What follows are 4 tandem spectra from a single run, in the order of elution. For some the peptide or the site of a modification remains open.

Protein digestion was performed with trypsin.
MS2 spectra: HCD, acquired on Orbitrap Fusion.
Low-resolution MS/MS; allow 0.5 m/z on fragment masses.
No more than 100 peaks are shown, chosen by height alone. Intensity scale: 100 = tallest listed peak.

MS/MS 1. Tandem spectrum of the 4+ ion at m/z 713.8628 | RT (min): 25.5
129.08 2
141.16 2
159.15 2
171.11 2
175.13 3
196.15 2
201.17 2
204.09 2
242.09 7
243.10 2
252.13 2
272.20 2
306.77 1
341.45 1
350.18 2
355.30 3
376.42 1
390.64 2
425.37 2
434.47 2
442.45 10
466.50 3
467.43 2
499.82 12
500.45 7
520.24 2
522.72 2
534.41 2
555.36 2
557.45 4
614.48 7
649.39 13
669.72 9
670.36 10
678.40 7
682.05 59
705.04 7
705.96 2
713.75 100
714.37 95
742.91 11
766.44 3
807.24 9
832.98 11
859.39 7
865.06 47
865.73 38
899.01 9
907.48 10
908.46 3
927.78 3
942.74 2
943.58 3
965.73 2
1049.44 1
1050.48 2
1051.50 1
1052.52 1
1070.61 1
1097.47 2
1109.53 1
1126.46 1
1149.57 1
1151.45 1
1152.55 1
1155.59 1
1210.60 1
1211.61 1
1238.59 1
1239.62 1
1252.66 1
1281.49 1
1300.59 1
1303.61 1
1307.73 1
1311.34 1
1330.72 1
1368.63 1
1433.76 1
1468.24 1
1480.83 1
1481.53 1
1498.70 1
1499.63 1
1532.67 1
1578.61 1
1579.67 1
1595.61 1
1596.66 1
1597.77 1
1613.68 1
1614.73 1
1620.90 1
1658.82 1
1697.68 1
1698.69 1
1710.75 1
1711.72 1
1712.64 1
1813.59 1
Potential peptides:
  ASTPAQRQQASLEEQNN(+0.98)DALSPAIRR	95%
Elemental formula: C116H194N40O44
Backbone bonds with an ion: 14 of 25
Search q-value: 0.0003
Residues the ladder does not order: A1-S2, A5-A10, S11-L12, A19-L20, P22-R25
What each peak is: 141.16 is b2-H2O | 159.15 is b2 | 175.13 is y1 | 242.09 is b3-H2O | 306.77 is y5^2+ | 350.18 is y6^2+ | 442.45 is y8^2+ | 499.82 is y9^2+ | 520.24 is b10^2+ | 557.45 is y10^2+ | 614.48 is y11^2+ | 678.40 is y12^2+ | 742.91 is y13^2+ | 807.24 is y14^2+ | 832.98 is y22^3+ | 865.06 is y23^3+ | 899.01 is y24^3+ or y16-NH3^2+ | 907.48 is y16^2+ | 1210.60 is y11-NH3 | 1211.61 is y11-NH3 13C

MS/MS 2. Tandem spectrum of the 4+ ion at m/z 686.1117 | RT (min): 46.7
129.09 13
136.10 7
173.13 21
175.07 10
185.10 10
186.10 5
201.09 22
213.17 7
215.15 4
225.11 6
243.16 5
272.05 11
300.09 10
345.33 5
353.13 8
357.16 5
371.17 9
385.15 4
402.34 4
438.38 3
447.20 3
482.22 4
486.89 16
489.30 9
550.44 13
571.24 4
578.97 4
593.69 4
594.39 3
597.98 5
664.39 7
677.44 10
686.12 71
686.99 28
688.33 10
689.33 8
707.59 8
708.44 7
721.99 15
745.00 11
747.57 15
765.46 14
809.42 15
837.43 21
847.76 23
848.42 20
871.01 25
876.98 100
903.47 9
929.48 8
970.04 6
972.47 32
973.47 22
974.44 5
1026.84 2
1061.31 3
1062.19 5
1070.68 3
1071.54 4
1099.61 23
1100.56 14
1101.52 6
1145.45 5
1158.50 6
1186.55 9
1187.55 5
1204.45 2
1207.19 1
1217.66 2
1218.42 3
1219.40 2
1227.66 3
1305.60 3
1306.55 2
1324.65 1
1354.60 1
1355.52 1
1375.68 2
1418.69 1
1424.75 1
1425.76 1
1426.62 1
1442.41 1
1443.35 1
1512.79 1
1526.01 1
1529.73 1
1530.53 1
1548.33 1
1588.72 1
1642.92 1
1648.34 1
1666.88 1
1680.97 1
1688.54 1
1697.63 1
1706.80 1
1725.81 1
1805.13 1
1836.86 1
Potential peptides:
  ISN(+0.98)GEGVERVFQTHSPVVDSISVKR	85%
  ISNGEGVERVFQ(+0.98)THSPVVDSISVKR	10%
Elemental formula: C118H193N35O40
Backbone bonds with an ion: 14 of 24
Residues the ladder does not order: G4-E5, G6-Q12, P16-V17, V18-D19, V23-K24
What each peak is for the leading candidate: 173.13 is a2 | 175.07 is y1 | 201.09 is b2 | 402.34 is y3 | 489.30 is y4 | 550.44 is y10^2+ | 747.57 is y20^3+ | 809.42 is y22^3+ | 847.76 is y23^3+ | 876.98 is y24^3+ | 903.47 is y8 | 1026.84 is b19^2+ | 1070.68 is b20^2+ | 1099.61 is y10 | 1100.56 is y10 13C | 1186.55 is y11 | 1187.55 is y11 13C | 1418.69 is b13 | 1424.75 is y13 | 1425.76 is y13 13C

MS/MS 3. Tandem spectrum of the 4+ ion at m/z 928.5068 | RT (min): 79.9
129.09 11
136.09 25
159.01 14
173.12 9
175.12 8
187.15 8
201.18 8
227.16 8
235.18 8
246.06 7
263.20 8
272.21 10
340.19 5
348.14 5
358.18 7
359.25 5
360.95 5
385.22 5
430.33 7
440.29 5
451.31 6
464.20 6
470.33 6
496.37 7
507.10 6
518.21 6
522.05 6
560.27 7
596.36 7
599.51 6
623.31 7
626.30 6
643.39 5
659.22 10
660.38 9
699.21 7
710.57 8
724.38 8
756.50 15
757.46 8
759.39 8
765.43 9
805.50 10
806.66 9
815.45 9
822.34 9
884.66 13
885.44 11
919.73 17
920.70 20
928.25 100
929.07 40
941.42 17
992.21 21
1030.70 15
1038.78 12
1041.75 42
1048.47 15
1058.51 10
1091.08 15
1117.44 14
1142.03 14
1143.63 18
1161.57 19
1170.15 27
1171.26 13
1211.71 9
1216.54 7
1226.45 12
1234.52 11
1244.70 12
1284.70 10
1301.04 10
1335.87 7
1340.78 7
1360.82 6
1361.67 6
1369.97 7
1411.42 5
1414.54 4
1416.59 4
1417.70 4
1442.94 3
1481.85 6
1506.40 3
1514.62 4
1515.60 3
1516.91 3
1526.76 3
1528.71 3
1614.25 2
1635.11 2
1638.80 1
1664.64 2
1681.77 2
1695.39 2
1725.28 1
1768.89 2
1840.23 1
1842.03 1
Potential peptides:
  SLFK(+42.05)LQTLGLTQGTVVTISAEGEDEQKAVEHLVK	90%
Elemental formula: C165H276N42O54
Backbone bonds with an ion: 20 of 33
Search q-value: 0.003
Residues the ladder does not order: S1-L2, L5-Q6, T7-L8, A20-E21, G22-A28, V29-E30, H31-L32, V33-K34
What each peak is: 129.09 is y1-H2O | 173.12 is a2 | 201.18 is b2 | 246.06 is y2 | 348.14 is b3 | 496.37 is y4 | 518.21 is b4 | 724.38 is y6 | 759.39 is b6 | 815.45 is b15^2+ | 941.42 is y17^2+ | 992.21 is y18^2+ | 1030.70 is b9 | 1041.75 is y19^2+ | 1091.08 is y20^2+ | 1142.03 is y21^2+ | 1143.63 is b10 | 1161.57 is y22-NH3^2+ or y22-H2O^2+ | 1170.15 is y22^2+ | 1234.52 is y23^2+ | 1244.70 is b11 | 1284.70 is y24^2+ | 1360.82 is y26-H2O^2+ | 1369.97 is y26^2+ | 1481.85 is y13 | 1664.64 is y15-NH3 | 1681.77 is y15 | 1768.89 is y16

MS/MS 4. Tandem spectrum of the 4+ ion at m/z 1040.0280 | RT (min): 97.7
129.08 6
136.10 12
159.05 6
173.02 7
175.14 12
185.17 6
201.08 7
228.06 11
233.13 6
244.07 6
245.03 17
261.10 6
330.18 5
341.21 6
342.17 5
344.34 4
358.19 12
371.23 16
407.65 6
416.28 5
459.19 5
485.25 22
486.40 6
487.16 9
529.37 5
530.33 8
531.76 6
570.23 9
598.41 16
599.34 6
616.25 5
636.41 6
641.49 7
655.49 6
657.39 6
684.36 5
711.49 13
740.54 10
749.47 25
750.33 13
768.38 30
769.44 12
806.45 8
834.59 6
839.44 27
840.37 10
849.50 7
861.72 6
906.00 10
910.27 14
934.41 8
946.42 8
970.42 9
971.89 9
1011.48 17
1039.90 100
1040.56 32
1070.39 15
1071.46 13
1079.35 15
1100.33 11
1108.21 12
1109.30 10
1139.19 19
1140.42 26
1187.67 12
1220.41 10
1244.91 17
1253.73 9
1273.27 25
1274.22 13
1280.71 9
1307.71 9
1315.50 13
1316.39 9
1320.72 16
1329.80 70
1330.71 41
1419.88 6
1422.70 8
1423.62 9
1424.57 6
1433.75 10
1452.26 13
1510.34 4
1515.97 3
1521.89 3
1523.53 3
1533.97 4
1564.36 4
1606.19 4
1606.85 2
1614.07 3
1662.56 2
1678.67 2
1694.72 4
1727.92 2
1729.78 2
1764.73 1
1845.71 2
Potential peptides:
  SLADIQQRYPHLPYQFQASEN(+0.98)GLPM(+15.99)IETAAGLLNPVR as its M+2 isotope	50%
  SLADIQQRYPHLPYQFQ(+0.98)ASENGLPM(+15.99)IETAAGLLNPVR as its M+2 isotope	25%
  SLADIQQRYPHLPYQ(+0.98)FQASENGLPM(+15.99)IETAAGLLNPVR as its M+2 isotope	5%
What each peak is for the leading candidate: 136.10 is Imm-Y | 173.02 is a2 | 175.14 is y1 | 201.08 is b2 | 244.07 is a3 | 371.23 is y3 | 485.25 is y4 | 486.40 is y4 13C | 598.41 is y5 | 599.34 is y5 13C | 655.49 is b11^2+ | 711.49 is y6 | 749.47 is y14^2+ | 768.38 is y7 | 769.44 is y7 13C | 834.59 is y16^2+ | 839.44 is y8 | 840.37 is y8 13C | 906.00 is b15^2+ | 910.27 is y9 | 1011.48 is y10 | 1079.35 is b18^2+ | 1140.42 is y11 | 1244.91 is b21^2+ | 1253.73 is y12 | 1273.27 is b22^2+ | 1320.72 is b23-H2O^2+ | 1329.80 is b23^2+ | 1422.70 is b12 | 1423.62 is y26^2+ | 1694.72 is b30^2+